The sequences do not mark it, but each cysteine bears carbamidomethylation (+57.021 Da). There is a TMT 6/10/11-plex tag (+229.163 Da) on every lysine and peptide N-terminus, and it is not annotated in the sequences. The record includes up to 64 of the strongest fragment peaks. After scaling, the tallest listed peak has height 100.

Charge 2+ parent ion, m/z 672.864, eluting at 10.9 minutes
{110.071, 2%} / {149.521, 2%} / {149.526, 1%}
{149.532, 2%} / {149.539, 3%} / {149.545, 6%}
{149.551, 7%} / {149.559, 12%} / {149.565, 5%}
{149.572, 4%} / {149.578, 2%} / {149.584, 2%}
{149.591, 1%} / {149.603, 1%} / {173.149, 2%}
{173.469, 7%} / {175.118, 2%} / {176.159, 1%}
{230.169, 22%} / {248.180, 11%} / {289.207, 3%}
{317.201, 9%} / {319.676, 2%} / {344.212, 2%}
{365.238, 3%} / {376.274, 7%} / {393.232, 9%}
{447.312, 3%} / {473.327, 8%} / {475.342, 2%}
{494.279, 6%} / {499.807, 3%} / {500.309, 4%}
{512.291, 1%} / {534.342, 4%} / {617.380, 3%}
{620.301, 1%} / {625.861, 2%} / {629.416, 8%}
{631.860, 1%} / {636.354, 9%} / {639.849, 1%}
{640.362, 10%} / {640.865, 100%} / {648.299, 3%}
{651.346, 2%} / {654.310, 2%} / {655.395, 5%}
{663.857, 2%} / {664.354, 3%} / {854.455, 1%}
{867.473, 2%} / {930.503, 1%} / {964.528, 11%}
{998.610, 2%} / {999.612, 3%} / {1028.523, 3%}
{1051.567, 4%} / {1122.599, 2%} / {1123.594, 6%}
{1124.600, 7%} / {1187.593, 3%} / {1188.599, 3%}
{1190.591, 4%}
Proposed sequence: SPSYM(+15.99)SAK
Conf.: 0.90
Calculated monoisotopic mass: 1343.7161 Da | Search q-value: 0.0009 | Source protein: mRNA 3'-end-processing protein RNA14 (CTHT_0016880, G0S2D8) | Position in protein: 360-367 | Protein's organism: Chaetomium thermophilum | Order not shown by the fragments: P2-Y4
Peaks accounted for: {"y1": 376.274, "y2": 447.312, "y3": 534.342, "y7": 1028.523, "b1": 317.201, "b4": 664.354, "y4-CH4SO": 617.380, "y6-CH4SO": 867.473, "y7-CH4SO": 964.528, "a1": 289.207, "a4": 636.354, "parent-CH4SO^2+": 640.865, "parent-H2O^2+": 663.857, "cleaved tag": 230.169}

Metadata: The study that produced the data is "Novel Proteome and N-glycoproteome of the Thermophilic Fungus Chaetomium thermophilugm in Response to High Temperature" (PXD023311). organism=Thermochaetoides thermophila. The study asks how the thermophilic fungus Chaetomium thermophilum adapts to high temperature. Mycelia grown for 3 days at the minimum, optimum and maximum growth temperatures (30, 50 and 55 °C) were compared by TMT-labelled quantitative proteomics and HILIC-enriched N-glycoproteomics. Sample conditions: strain: CGMCC 3.17990; material: mycelium; medium: CCM medium; time: 3 days growth; temperature: 30, 50 and 55 °C mixed in one TMT set; fraction: 11. Protein digestion was performed with trypsin. Spectra from Q Exactive Plus, fragmentation method HCD.